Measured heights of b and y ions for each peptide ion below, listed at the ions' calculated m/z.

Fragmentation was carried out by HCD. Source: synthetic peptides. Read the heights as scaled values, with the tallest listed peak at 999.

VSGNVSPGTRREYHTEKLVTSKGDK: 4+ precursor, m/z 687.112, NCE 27
147.113(195) "y1"; 187.108(206) "b2"; 367.706(53) "y7^2"; 424.248(83) "y8^2"; 488.295(112) "y9^2"; 534.288(69) "y5"
633.654(269) "b17^3"; 635.336(219) "y6"; 671.348(324) "b18^3"; 683.368(437) "y17^3"; 704.371(242) "b19^3"; 734.404(233) "y7"
763.736(144) "y20^3"; 809.763(81) "b22^3"; 834.773(119) "y22^3"; 847.488(146) "y8"; 853.781(565) "y23^3"; 867.112(256) "b24^3"
882.791(999) "y24^3"; 885.930(125) "b16^2"; 949.977(123) "b17^2"; 1006.519(61) "b18^2"

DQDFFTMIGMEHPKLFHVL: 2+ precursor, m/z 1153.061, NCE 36
231.170(22) "y2"; 244.093(422) "b2"; 359.120(999) "b3"; 368.229(192) "y3"; 506.188(202) "b4"; 515.298(57) "y4"
628.382(43) "y5"; 653.257(59) "b5"; 754.304(100) "b6"; 756.477(35) "y6"; 776.412(32) "y13^2"; 853.529(353) "y7"
885.345(31) "b7"; 990.588(68) "y8"; 1087.514(14) "b18^2"; 1119.631(32) "y9"; 1250.671(23) "y10"; 1307.693(159) "y11"
1420.777(50) "y12"

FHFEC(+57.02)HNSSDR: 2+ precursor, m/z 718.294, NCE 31
175.119(195) "y1"; 285.135(999) "b2"; 432.203(204) "b3"; 576.230(104) "y9^2"; 644.760(330) "y10^2"; 875.342(172) "y7"
1004.385(306) "y8"; 1151.453(719) "y9"

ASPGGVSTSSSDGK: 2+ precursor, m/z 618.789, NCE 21
147.113(1) "y1"; 159.076(14) "b2"; 204.134(7) "y2"; 256.129(2) "b3"; 313.151(7) "b4"; 370.172(5) "b5"
469.241(24) "b6"; 493.225(4) "y5"; 539.754(999) "y12^2"; 556.273(4) "b7"; 580.257(5) "y6"; 583.270(22) "y13^2"
657.320(2) "b8"; 681.305(9) "y7"; 768.337(37) "y8"; 867.405(8) "y9"; 918.416(2) "b11"; 924.427(12) "y10"
981.448(13) "y11"; 1033.443(3) "b12"; 1078.501(22) "y12"